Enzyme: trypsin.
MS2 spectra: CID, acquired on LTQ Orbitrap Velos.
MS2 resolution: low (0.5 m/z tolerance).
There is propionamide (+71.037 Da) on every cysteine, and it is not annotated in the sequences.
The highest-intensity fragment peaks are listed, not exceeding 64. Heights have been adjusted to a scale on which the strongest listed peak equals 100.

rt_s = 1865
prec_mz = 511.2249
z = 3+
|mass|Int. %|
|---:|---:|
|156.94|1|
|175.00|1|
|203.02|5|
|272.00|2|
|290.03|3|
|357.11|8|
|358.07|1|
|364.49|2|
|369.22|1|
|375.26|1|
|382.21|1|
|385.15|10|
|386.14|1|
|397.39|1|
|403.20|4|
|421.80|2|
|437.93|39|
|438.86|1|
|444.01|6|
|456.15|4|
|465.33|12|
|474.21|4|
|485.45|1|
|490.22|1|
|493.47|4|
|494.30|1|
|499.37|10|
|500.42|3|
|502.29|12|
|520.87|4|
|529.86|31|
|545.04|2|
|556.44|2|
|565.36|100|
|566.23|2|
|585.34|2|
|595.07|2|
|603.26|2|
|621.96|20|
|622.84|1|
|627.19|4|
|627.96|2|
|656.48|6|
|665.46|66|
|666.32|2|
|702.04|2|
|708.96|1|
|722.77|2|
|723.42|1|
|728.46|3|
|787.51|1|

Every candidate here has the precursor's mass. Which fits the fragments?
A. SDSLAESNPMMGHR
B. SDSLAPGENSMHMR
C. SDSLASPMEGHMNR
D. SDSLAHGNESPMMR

SDSLAESNPMMGHR, option A. Matched b and y ions by option: 18 for A, 11 for B, 12 for C and 13 for D.

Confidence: secure, 99%
Matched peaks:
  203.02 b2
  272.00 b3-18
  290.03 b3
  385.15 b4-18
  386.14 b4-18 M+1
  403.20 b4
  444.01 y12(3+)
  465.33 y8(2+)
  474.21 b5
  520.87 y9-18(2+)
  529.86 y9(2+)
  565.36 y10(2+)
  621.96 y11(2+)
  656.48 y12-18(2+)
  665.46 y12(2+)
  728.46 y6